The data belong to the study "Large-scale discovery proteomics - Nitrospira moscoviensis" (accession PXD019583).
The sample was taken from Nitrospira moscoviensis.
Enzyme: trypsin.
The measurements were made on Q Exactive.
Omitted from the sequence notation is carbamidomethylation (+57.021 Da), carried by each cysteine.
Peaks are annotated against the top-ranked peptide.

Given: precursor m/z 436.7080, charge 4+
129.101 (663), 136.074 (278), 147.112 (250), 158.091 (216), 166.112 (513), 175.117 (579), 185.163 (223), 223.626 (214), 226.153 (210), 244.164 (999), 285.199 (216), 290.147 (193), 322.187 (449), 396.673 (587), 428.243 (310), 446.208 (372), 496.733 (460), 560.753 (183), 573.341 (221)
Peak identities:
158.091 y1-NH3
166.112 y2 2+
175.117 y1
223.626 y3 2+
396.673 y6 2+
428.243 y3-H2O
446.208 y7 2+
496.733 y8 2+
560.753 y9 2+
Likeliest peptide: IQHGSTQTVCGEDRR
P(correct): 99%
Precursor error: -5.1 ppm | Explained intensity: 48% | Source protein: TldD/PmbA family protein (NITMOv2_4831, A0A0K2GK14) | Protein positions: 29-43 | Protein's organism: Nitrospira moscoviensis | Neutral mass: 1742.803 Da | Order not fixed by the main ion series: I1-T6, C10-E12